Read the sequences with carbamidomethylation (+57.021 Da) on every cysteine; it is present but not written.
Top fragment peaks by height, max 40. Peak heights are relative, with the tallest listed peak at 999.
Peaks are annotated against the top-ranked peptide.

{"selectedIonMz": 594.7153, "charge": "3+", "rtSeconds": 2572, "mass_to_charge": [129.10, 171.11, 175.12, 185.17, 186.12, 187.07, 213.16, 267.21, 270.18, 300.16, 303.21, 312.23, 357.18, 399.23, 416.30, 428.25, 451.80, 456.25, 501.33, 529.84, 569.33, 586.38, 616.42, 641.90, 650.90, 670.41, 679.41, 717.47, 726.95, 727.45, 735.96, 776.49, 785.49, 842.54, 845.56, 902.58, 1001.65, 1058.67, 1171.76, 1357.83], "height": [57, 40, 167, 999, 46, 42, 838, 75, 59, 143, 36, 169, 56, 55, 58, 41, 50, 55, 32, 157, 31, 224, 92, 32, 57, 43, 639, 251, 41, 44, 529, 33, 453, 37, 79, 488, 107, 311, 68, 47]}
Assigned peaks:
- 175.12: y1 +R
- 303.21: y2 +K
- 416.30: y3 +I
- 616.42: y5 +SI
- 717.47: y6 +T
- 845.56: y7 +K
- 902.58: y8 +G
- 451.80: y8^2+
- 1001.65: y9 +V
- 501.33: y9^2+
- 1058.67: y10 +G
- 529.84: y10^2+
- 1171.76: y11 +L
- 586.38: y11^2+
- 650.90: y12^2+ +E
- 1357.83: y13 +G
- 679.41: y13^2+
- 735.96: y14^2+ +I
- 785.49: y15^2+ +V
- 213.16: b2 +VL
- 312.23: b3 +V
- 641.90: y12-H2O^2+
- 670.41: y13-H2O^2+
- 726.95: y14-H2O^2+
- 776.49: y15-H2O^2+
- 185.17: a2
- 171.11: int(IG)
- 186.12: int(GK)
- 187.07: int(GE)
- 270.18: int(VIG)
- 300.16: int(IGE)
- 357.18: int(GELG)
- 399.23: int(VIGE)
- 727.45: y14-H2O^2+ iso1
Likeliest peptide: VLVIGELGVGKTSIIKR (firm, 99%)
PTMs: none; Mass error: +5.7 ppm; Organism: Homo sapiens

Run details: This sample is of Homo sapiens origin. The proteins were cleaved with trypsin. Fragmentation was done with HCD.